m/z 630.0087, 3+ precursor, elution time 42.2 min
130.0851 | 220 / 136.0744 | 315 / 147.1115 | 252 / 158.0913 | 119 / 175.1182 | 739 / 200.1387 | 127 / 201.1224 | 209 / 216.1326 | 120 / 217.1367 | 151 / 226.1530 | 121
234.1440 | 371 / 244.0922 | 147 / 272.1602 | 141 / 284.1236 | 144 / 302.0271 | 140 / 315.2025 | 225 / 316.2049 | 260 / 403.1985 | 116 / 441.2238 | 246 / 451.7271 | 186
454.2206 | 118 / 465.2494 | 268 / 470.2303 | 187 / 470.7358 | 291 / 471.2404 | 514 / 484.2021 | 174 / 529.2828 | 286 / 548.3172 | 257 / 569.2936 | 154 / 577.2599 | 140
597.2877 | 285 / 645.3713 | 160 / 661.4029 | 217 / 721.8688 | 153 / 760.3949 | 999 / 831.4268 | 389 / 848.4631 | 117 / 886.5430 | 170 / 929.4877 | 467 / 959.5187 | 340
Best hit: RVFIEDAKPGEEAIVSK
Confidence in the match: high, 90%
Mods: none; Calculated mass: 1887.0102 Da; Precursor mass error: -3.1 ppm; Explained intensity: 46%; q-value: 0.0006; Protein match: Phosphoribosylglycinamide formyltransferase (purN, A0A0K2G999); Location: 207-223; Observed mass: 1887.004 Da
Ion assignments:
* 130.0851 = y1-NH3
* 147.1115 = y1
* 216.1326 = y2-H2O
* 234.1440 = y2
* 284.1236 = internal-PGE
* 315.2025 = y3-H2O
* 465.2494 = y9++
* 484.2021 = internal-PGEEA
* 597.2877 = internal-PGEEAI
* 645.3713 = b5
* 721.8688 = b13++
* 760.3949 = b6
* 831.4268 = b7
* 929.4877 = y9
* 959.5187 = b8

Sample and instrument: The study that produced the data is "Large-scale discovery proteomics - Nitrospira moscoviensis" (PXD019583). Sample source (organism): Nitrospira moscoviensis. For digestion, trypsin was used. Measurements were performed with Q Exactive as the instrument.